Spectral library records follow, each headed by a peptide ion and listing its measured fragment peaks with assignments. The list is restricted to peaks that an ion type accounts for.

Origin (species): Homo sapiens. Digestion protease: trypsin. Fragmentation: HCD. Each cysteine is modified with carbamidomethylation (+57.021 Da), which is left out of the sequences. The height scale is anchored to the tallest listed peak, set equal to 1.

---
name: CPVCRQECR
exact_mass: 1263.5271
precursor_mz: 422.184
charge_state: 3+
mz: [102.055,112.087,133.043,169.134,175.118,197.128,258.092,335.150,357.159,368.839,374.680,416.179,416.513,446.184,454.699,464.191,504.229,544.239,552.756,592.248,731.319,770.360,891.349]
RelativeIntensity: [0.03,0.04,0.44,0.12,0.16,0.11,0.03,0.25,0.05,0.22,0.10,0.35,0.38,0.13,0.96,0.04,0.84,0.03,1.00,0.03,0.03,0.05,0.08]
assignment: ["immonium E","immonium R-NH3","a1","PV-CO internal","y1","PV internal","b2","y2","b3","y8+++","y5++","p-H2O+++","p-H2O+++ M+1","y3-H2O","y6++","y3","y7++","y8-NH3++","y8++","y4","y5-NH3","PVCRQE internal","y6-NH3"]
Assignment confidence: 0.99

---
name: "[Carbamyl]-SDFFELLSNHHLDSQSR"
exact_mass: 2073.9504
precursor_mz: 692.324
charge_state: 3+
mz: [185.055,203.066,228.061,235.107,243.133,246.072,263.102,267.148,277.118,295.144,365.145,390.202,393.139,421.708,424.186,477.241,490.238,540.208,547.258,582.263,590.775,592.267,610.633,638.808,647.317,669.249,695.346,703.858,705.351,759.374,768.380,824.400,832.911,841.913,842.413,915.446,972.963,979.470,1093.506,1180.540,1293.631]
RelativeIntensity: [0.06,0.05,0.28,0.07,0.03,0.08,0.03,0.08,0.11,0.04,0.17,0.08,0.35,0.06,0.05,0.22,0.11,0.13,0.07,0.07,0.39,0.14,0.06,0.06,0.45,0.05,0.07,0.53,0.18,0.23,0.64,0.04,0.04,0.71,1.00,0.16,0.11,0.08,0.05,0.10,0.03]
assignment: ["DS-H2O internal","DS internal","b2-H2O","DF-CO internal","EL internal","b2","DF internal","FF-CO internal","FE internal","FF internal","a3","FEL internal","b3","y7++","FFE internal","y4","y8++","b4","y9++","y10-NH3++","y10++","y5","y15+++","y11-NH3++","y11++","b5","y12-NH3++","y12++","y6","y13-H2O++","y13++","y7-H2O","y14-H2O++","y14++","y7","y15++","y16++","y8","y9","y10","y11"]
Assignment confidence: 0.99